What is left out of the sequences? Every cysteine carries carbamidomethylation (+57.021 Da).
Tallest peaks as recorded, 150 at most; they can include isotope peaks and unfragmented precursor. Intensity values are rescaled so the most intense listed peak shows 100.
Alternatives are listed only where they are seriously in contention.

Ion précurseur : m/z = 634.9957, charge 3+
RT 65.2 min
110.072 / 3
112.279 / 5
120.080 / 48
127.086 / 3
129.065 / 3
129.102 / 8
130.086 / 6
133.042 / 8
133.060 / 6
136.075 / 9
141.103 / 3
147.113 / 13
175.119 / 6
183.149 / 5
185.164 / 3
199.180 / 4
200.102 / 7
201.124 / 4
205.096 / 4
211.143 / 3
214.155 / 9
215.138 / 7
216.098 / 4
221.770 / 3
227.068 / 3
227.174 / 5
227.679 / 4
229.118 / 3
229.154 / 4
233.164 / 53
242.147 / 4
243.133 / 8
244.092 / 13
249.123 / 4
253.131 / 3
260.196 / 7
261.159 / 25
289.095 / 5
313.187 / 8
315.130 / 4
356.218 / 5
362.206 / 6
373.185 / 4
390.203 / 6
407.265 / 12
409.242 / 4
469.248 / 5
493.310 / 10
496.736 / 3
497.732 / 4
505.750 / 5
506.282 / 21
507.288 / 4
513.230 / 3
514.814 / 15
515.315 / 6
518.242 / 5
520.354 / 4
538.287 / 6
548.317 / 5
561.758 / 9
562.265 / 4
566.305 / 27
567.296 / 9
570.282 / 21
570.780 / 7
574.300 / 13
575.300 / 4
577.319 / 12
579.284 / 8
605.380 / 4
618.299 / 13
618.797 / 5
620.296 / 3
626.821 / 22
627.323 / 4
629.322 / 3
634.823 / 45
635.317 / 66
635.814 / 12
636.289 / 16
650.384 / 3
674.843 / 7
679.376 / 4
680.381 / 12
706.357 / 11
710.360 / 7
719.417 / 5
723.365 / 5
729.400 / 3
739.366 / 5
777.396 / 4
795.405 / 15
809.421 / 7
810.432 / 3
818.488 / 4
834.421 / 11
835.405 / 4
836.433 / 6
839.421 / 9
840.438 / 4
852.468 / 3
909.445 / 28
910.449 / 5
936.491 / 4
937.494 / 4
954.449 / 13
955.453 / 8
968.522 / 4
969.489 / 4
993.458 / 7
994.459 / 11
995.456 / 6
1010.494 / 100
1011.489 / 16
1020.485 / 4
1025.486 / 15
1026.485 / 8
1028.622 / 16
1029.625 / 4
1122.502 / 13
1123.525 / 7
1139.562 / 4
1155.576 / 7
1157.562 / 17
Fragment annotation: 253.13 -> y2 +PH; 506.28 -> y4 +PR; 577.32 -> y5 +A; 706.36 -> y6 +E; 834.42 -> y7 +Q; 994.46 -> y8 +C; 497.73 -> y8++; 1122.50 -> y10 +GA; 561.76 -> y10++; 618.30 -> y11++ +L; 674.84 -> y12++ +L; 739.37 -> y13++ +E; 200.10 -> b2 +QA; 313.19 -> b3 +L; 409.24 -> b4-NH3; 538.29 -> b5-NH3; 650.38 -> b6-H2O; 629.32 -> p-NH3+++; 110.07 -> Imm-H; 133.04 -> Imm-C(cam); 507.29 -> y4 iso1; 562.27 -> y10++ iso1; 618.80 -> y11++ iso1; 995.46 -> y8 iso1
Assignment: QALLELLGACQEAPRPH
Assignment confidence: confident, 99%
Mods: only the fixed ones
Elemental formula: C82H135N25O25S
Calculated monoisotopic mass: 1901.9782 Da
Error: -6.8 ppm
Intensity explained: 15%
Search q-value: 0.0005
Source protein: UMP-CMP kinase 2, mitochondrial (CMPK2, Q5EBM0)
Position in protein: 144-160
Species: Homo sapiens
Termini: one end was not made by the enzyme

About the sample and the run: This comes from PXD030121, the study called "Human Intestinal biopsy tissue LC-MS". The sample comes from Homo sapiens. Digestion was done with trypsin. Data were collected with HCD fragmentation on Orbitrap Exploris 480.